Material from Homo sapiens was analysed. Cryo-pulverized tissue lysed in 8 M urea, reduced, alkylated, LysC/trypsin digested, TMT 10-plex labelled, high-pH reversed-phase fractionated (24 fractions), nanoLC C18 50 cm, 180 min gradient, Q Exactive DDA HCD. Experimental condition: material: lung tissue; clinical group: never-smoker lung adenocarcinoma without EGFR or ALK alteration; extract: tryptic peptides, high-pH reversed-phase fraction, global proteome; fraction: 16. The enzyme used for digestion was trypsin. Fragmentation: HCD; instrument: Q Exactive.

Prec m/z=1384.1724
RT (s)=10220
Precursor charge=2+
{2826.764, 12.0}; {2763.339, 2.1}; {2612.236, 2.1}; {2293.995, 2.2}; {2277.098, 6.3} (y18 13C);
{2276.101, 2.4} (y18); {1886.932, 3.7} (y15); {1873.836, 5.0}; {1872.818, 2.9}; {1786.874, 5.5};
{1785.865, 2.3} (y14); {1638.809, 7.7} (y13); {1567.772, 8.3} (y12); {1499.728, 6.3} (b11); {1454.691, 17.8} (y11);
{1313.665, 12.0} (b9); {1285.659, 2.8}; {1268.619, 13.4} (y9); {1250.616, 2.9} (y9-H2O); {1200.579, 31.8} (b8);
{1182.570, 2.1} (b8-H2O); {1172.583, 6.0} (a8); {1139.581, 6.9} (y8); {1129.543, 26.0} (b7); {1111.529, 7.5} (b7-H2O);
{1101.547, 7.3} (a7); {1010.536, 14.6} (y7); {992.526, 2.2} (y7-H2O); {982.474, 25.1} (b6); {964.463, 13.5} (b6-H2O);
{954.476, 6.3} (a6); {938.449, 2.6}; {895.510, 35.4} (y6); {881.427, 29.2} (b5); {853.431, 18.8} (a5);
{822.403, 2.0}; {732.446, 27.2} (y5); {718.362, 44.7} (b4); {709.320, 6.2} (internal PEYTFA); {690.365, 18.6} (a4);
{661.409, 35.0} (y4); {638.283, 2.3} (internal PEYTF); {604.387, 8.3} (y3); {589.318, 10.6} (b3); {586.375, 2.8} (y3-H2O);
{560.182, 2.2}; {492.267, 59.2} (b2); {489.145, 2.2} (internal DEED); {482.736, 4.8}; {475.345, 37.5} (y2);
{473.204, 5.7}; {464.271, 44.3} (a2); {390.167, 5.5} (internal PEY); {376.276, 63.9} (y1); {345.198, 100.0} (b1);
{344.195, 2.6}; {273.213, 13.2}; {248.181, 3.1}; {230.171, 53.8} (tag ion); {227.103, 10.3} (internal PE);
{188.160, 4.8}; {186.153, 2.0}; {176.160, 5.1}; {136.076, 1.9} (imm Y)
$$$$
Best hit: (tmt)-DFPEYTFAIADEEDYAGEVK(tmt) (firm, 99%)
Molecular formula: C121[13C]8H185N23[15N]2O42
Error: -0.6 ppm
Bonds covered: 18 of 19
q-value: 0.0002
Protein match: Protein disulfide-isomerase A4 (PDIA4, P13667)
Residues: 444-463
Residues whose order the peaks leave open: A10-D11